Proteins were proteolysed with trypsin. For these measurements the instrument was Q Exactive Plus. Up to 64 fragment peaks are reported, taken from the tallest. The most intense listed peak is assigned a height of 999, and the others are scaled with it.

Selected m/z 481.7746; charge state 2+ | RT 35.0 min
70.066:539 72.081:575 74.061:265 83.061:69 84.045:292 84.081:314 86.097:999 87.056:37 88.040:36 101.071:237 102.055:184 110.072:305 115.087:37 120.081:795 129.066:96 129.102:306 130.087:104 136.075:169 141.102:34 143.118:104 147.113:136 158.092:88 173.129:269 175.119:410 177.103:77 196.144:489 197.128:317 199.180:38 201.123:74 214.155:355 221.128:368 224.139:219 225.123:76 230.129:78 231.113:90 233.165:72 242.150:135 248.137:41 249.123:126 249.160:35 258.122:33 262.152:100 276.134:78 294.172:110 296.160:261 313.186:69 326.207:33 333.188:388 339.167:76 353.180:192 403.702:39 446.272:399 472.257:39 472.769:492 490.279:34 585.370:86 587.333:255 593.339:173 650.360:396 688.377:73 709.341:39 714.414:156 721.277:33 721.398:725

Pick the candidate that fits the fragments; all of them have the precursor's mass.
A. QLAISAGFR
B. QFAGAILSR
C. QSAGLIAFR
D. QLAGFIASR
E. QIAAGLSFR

Final answer: D, QLAGFIASR.

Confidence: 99%
Ions assigned: 175.119 [y1] | 262.152 [y2] | 333.188 [y3] | 446.272 [y4] | 593.339 [y5] | 650.360 [y6] | 721.398 [y7] | 242.150 [b2] | 313.186 [b3] | 158.092 [y1-NH3] | 224.139 [b2-H2O] | 225.123 [b2-NH3] | 296.160 [b3-NH3] | 353.180 [b4-NH3] | 101.071 [a1] | 214.155 [a2] | 472.769 [p-H2O²⁺] | 129.066 [internal AG] | 276.134 [internal AGF] | 84.045 [immonium Q-NH3] | 86.097 [immonium L/I] | 120.081 [immonium F]